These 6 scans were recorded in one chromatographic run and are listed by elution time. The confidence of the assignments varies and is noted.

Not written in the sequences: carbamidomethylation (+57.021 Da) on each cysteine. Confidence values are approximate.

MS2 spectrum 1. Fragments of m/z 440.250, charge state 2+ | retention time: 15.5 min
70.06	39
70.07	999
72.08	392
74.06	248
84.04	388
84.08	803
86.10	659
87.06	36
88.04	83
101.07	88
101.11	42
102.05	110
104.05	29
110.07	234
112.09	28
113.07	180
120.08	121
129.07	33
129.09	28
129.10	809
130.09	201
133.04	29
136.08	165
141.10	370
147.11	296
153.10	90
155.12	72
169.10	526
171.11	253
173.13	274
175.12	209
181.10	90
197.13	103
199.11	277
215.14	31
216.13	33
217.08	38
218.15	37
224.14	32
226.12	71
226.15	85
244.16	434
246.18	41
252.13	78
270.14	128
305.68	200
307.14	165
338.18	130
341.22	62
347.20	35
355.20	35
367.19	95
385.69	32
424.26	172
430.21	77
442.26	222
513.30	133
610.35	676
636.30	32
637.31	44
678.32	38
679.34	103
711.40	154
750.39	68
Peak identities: no assignments
Proposed sequence: unidentified

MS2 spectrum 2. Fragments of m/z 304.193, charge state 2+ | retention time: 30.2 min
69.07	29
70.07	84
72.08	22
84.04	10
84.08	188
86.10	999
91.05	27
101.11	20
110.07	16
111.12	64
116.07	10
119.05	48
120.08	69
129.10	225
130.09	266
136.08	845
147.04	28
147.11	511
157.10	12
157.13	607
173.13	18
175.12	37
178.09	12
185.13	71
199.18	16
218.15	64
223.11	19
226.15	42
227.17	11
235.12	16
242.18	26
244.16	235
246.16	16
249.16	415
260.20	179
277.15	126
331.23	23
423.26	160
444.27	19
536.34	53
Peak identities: no assignments
Proposed sequence: unassigned

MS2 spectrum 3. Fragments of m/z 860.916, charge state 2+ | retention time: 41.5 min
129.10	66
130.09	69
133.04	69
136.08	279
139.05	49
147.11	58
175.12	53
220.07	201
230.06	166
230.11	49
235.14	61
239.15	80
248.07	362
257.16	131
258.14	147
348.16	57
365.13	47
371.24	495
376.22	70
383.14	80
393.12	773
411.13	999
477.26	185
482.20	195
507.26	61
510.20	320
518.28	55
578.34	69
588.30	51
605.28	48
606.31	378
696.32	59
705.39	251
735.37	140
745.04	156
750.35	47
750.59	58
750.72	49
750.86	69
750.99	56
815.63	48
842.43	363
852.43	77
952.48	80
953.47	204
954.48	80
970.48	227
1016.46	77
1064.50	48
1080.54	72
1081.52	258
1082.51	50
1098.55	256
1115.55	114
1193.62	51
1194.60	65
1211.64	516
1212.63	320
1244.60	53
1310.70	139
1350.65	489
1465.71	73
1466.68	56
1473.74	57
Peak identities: no assignments
Proposed sequence: unassigned

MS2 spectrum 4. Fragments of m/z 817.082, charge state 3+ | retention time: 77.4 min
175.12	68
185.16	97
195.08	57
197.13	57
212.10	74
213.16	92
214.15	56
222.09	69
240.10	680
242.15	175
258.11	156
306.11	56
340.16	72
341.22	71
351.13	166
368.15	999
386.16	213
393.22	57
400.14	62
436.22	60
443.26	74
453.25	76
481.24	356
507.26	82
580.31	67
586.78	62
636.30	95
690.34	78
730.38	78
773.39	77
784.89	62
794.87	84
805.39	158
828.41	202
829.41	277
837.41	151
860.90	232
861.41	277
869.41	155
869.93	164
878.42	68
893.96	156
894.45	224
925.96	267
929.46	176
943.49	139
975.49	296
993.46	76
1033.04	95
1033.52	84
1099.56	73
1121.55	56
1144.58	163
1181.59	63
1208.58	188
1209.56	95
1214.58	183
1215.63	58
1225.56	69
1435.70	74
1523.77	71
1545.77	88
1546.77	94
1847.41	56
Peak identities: no assignments
Proposed sequence: no confident match

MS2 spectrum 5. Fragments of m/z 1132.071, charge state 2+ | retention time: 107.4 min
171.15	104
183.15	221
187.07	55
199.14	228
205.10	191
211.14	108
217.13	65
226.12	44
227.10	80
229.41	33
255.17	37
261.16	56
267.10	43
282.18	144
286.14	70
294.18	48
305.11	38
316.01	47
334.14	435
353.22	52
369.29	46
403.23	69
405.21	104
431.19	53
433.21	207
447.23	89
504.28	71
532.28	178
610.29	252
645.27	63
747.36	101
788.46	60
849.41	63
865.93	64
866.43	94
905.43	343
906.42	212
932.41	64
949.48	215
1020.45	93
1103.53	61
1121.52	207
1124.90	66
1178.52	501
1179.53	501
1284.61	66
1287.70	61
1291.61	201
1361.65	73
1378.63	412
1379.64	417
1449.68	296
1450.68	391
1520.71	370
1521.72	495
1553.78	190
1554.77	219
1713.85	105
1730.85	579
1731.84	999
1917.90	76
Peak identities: no assignments
Proposed sequence: unidentified

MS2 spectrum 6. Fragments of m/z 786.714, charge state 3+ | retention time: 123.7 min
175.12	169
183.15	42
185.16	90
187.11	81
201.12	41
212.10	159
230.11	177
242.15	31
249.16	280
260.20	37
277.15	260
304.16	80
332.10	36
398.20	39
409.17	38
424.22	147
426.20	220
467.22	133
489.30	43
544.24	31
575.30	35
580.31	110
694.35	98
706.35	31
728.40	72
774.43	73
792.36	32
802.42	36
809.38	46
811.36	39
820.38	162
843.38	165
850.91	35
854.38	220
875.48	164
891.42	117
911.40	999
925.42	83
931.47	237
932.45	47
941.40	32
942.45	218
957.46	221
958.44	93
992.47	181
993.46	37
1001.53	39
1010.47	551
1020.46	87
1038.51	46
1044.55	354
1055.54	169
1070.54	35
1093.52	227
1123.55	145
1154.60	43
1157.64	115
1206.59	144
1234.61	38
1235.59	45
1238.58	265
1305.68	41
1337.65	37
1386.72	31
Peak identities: no assignments
Proposed sequence: unknown

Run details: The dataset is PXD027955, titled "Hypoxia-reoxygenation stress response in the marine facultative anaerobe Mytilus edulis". The sample was prepared from Mytilus edulis. Conditions of this sample: material: digestive gland mitochondria; extract: phosphoprotein enrichment; treatment: hypoxia-reoxygenation (10 min anoxia, 15 min reoxygenation). Digested with trypsin. MS instrument: Q Exactive.